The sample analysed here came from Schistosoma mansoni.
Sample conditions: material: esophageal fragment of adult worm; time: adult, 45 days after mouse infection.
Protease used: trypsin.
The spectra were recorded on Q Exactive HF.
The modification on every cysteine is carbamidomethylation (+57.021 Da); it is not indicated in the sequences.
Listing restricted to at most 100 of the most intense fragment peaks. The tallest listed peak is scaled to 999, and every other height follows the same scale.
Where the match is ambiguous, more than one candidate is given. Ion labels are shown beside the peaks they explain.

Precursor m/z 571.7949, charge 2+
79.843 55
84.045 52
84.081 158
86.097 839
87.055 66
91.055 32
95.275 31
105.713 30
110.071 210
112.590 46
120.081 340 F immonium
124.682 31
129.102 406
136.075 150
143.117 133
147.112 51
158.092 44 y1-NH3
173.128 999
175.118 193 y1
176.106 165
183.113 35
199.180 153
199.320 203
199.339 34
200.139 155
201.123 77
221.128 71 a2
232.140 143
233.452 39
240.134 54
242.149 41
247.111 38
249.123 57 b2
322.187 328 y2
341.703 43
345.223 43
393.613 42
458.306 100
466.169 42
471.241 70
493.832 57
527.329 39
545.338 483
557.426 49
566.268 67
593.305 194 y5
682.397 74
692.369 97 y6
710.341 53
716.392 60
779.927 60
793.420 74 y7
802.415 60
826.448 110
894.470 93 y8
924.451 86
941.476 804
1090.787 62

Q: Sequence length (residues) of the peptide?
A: 10 amino acid residues.

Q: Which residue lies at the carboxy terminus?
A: Residue: arginine (R).

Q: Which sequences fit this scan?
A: FTTTVGVDFR
Confidence: 99%

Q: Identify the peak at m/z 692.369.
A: The peak at m/z 692.369 belongs to y6, i.e. the last 6 residues (VGVDFR), charge 1+.

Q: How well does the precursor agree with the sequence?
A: The calculated m/z is 571.7957, so the error is -1.3 ppm.

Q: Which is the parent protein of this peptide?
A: Putative rab (A0A3Q0KN12), residues 49 to 58.